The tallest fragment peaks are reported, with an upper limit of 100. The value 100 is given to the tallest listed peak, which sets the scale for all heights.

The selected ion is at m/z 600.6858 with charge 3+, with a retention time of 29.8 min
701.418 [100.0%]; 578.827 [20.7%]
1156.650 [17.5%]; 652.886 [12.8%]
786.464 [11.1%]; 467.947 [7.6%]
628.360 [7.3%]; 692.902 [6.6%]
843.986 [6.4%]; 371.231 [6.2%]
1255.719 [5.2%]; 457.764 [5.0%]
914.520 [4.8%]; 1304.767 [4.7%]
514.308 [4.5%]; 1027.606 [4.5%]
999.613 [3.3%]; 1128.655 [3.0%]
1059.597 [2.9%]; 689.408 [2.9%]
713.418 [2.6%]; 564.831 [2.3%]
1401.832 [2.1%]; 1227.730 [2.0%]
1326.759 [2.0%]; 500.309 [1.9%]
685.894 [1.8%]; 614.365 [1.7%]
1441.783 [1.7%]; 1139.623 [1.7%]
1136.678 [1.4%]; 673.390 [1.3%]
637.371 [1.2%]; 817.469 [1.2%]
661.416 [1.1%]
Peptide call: LDGIPPAPR(+14.02)GVPQIEVK
Chance of being right: 35%
Close rivals: something else (prob. 65%)
Peak assignments:
713.42  y(6)+
1136.68  y(10)+
1304.77  y(12)+
652.89  y(12)++
1401.83  y(13)+
701.42  y(13)++
786.46  y(15)++
843.99  y(16)++
692.90  y(13)-NH3++
914.52  b(9)-NH3+
457.76  b(9)-NH3++

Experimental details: The sample originates from Arabidopsis thaliana. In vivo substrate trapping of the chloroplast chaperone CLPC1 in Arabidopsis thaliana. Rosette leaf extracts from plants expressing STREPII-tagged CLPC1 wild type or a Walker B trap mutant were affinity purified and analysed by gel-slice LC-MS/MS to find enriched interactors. Sample conditions: material: rosette leaf, StrepTactin affinity eluate. Protease for the digest: trypsin. Spectra were acquired on Q Exactive.